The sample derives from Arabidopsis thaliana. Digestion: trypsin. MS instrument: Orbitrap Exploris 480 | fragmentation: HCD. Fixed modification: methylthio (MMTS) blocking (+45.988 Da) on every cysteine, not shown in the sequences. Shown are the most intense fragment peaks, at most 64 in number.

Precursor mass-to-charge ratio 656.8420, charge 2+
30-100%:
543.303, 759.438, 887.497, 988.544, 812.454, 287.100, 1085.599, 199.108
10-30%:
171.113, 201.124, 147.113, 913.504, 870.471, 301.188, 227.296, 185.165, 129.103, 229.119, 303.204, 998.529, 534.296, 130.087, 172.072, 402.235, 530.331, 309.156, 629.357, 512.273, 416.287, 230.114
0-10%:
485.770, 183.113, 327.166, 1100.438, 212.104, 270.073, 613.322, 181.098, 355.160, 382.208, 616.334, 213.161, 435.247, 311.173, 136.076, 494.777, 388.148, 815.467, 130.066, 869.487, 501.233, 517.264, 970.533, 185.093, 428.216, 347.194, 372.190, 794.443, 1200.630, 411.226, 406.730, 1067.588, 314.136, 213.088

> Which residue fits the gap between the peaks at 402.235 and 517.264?
The step is 115.029; aspartate (D) has residue mass 115.027 and matches it.

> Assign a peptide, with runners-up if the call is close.
GNDITPVVDTPGK (99%)

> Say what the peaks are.
129.103  y_1-H2O+
130.087  y_1-NH3+
147.113  y_1+
172.072  b_2+
270.073  b_3-NH3+
287.100  b_3+
301.188  y_3+
314.136  int(DTP)
402.235  y_4+
406.730  y_8++
411.226  int(PVVD)
501.233  b_5+
512.273  int(PVVDT)
517.264  y_5+
616.334  y_6+
794.443  y_8-H2O+
812.454  y_8+
913.504  y_9+

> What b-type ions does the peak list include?
b2, b3 and b5.

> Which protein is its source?
polynucleotide adenylyltransferase (Q9FHZ9), residues 473 to 485; the same sequence is also encoded elsewhere (other genes: 2).